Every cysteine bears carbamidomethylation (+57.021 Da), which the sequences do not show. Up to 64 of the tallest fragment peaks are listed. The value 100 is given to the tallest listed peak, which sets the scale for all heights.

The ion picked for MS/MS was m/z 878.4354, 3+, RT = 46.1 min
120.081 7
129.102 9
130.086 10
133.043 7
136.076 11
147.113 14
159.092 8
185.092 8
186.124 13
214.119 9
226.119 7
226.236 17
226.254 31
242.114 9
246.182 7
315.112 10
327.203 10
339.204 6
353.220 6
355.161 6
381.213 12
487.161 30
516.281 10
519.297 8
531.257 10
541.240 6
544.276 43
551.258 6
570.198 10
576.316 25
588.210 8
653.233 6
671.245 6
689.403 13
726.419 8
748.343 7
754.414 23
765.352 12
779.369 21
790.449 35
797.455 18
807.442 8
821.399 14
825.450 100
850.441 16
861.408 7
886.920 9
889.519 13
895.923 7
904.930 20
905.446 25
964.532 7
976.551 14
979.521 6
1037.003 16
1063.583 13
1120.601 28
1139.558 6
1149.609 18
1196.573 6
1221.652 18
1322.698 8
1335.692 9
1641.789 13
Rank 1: PPSVYPLAPGCGDTTGSSVTLGCLVK, 99%
Error: -1.3 ppm | Explained intensity: 65% | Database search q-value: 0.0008
What each peak is: y1-H2O 129.102, y1-NH3 130.086, imm. C(cam) 133.043, imm. Y 136.076, y1 147.113, int PS 185.092, int APG 226.119, y2 246.182, int PGC 315.112, int LAPG 339.204, a4 353.220, b4 381.213, int PGCGD 487.161, a5 516.281, y4 519.297, b5 544.276, y5 576.316, int PGCGDT 588.210, y6 689.403, a7 726.419, b7 754.414, y7 790.449, a8 797.455, b8-H2O 807.442, b8 825.450, y8 889.519, y18-H2O++ 895.923, y18++ 904.930, y9 976.551, b10 979.521, y21-NH3++ 1037.003, y10 1063.583, y11 1120.601, b11 1139.558, b12 1196.573, y12 1221.652, y13 1322.698

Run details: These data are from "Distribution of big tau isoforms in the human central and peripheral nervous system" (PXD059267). Derived from Homo sapiens. Digest: trypsin. MS2 spectra: HCD, acquired on Orbitrap Exploris 480.